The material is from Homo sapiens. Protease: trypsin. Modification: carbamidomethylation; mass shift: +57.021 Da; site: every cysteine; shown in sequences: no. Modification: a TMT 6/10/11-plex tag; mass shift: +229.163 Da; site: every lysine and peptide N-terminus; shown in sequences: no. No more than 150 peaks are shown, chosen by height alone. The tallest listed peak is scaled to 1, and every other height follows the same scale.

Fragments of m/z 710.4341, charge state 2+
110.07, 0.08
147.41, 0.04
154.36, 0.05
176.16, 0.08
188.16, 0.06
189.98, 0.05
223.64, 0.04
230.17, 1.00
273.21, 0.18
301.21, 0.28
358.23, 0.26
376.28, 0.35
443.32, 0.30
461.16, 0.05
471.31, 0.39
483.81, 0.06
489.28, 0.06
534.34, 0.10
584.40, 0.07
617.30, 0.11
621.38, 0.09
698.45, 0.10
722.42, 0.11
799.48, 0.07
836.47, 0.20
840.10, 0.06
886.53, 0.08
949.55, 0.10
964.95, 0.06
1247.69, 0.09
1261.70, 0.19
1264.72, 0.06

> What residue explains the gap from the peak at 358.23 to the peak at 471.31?
The peaks are 113.08 apart, matching leucine or isoleucine (L/I) with residue mass 113.08.

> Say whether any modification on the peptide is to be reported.
No modifications to list.

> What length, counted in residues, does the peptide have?
It contains 10 residues.

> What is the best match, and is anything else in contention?
1) AGLLNTSGTK (prob. 99%)

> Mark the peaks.
whole tag 230.17
a1 273.21
b1 301.21
b2 358.23
y1 376.28
a3 443.32
b3 471.31
y3 534.34
b4 584.40
y4 621.38
b5 698.45
y5 722.42
b6 799.48
y6 836.47
b7 886.53
y7 949.55

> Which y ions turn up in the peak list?
y1, y3, y4, y5, y6 and y7.

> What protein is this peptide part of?
Protein VAC14 homolog (VAC14, Q08AM6), residues 503 to 512.

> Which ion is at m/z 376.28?
You are looking at y1 at m/z 376.28, which corresponds to the last residue (K), charge 1+.